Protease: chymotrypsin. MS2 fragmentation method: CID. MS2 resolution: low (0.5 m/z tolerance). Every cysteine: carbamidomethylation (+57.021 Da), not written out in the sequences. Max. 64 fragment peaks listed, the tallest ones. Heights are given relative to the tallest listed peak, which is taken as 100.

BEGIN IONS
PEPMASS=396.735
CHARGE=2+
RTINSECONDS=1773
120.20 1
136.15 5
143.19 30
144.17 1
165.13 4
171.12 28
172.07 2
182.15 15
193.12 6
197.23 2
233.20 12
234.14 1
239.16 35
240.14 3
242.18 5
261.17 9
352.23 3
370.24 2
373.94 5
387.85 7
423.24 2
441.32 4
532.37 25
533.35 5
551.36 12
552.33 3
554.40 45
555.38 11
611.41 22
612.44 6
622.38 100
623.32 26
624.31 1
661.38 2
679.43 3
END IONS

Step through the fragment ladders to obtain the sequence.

The precursor sits at m/z 396.735 with charge 2+, so the neutral mass is 791.455 Da.

For the y series, read from the C-terminus and start from water plus a proton (19.018):
y1 182.15: +163.13 = Y
y2 239.16: +57.01 = G
y? 551.36: +312.20 = perhaps R + R
y? 622.38: +71.02 = A
How far from the last y ion to MH+? 170.08 = possibly A + V, or G + L/I

b series, read from the N-terminus, beginning at a proton (1.007):
b2 171.12: +170.11 = possibly A + V, or G + L/I
b3 242.18: +71.06 = A
b4 370.24: +128.06 = K/Q
b5 441.32: +71.08 = A
b6 554.40: +113.08 = L/I
b7 611.41: +57.01 = G
Remaining mass between the last b ion and MH+ - H2O: 163.04 = Y

Together the steps give <gap 170.11>A(K/Q)ALGY, with each open stretch written as its mass. Mass does not tell L from I, so L stands for either.

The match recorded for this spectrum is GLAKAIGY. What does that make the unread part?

170.11 Da is GL, whose residues add up to 170.106.
Total: 791.454 Da calculated, 791.455 Da from the precursor.

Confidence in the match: 99%
Assignments:
y1	182.15
y2	239.16
y5	551.36
y6	622.38
b2	171.12
b3	242.18
b4	370.24
b5	441.32
b6	554.40
b7	611.41
y1-NH3	165.13
a2	143.19
p-H2O++	387.85
imm. Y	136.15
y5 iso1	552.33
b6 iso1	555.38
b7 iso1	612.44
y6 iso1	623.32